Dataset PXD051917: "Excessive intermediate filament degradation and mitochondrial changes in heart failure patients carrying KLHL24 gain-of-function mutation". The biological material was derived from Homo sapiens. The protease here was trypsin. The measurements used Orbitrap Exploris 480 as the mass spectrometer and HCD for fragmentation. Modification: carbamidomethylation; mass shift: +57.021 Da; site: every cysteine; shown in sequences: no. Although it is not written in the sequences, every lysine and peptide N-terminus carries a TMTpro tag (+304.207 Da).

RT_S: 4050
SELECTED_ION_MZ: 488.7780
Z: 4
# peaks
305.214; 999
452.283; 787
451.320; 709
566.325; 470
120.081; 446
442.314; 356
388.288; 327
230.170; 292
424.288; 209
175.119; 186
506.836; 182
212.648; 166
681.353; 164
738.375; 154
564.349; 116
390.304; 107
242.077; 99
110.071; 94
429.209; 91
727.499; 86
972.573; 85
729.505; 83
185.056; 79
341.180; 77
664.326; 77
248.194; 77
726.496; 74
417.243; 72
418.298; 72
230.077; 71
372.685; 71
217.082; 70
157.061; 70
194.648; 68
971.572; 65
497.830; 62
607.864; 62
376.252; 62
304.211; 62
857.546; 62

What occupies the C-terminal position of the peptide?
Lysine, i.e. K.

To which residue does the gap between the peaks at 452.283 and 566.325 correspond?
Taking the difference yields 114.042, in agreement with asparagine (N), residue mass 114.043.

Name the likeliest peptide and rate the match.
FNDGSDEKK (prob. 99%)

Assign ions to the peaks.
120.081	imm F
230.077	internal ND
305.214	tag ion
424.288	a1
442.314	y2^2
451.320	y1
452.283	b1
497.830	y3-H2O^2
506.836	y3^2
564.349	y4^2
566.325	b2
607.864	y5^2
664.326	b3-NH3
681.353	b3
738.375	b4

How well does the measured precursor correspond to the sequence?
Referenced to the computed m/z of 488.7781, the error is -0.2 ppm.

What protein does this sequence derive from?
ATP synthase F(1) complex subunit alpha, mitochondrial (ATP5F1A, P25705), residues 232 to 240.

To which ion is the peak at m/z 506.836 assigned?
m/z 506.836: y3^2, the last 3 residues (EKK), charge 2+.